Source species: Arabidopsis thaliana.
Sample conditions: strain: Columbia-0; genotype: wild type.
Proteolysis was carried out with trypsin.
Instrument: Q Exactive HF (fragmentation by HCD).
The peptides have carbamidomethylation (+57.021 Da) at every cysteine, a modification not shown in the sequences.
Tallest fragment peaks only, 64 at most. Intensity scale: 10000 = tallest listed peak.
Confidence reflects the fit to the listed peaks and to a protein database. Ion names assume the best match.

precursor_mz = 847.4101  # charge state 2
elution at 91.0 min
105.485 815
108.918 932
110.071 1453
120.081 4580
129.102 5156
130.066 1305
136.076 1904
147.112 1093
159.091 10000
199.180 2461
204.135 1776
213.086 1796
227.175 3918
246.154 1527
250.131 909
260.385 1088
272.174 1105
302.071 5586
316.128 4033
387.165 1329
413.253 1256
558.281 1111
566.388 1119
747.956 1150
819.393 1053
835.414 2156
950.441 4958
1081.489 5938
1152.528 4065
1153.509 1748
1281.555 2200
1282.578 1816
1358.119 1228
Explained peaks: y1-18 (129.102), y1 (147.112), imm W (159.091), a2 (199.180), y2 (204.135), b2 (227.175), internal WE (316.128), internal WEA (387.165), b3 (413.253), y8 (835.414), y9 (950.441), y10 (1081.489), y11 (1152.528), y12 (1281.555)
Rank 1: LLWEAMDSIDQSTGK
ID confidence: 99%
Modifications: none | Molecular formula: C73H116N18O26S | Monoisotopic mass: 1692.8029 Da | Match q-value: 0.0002 | Stretches of unproven order: S8-T13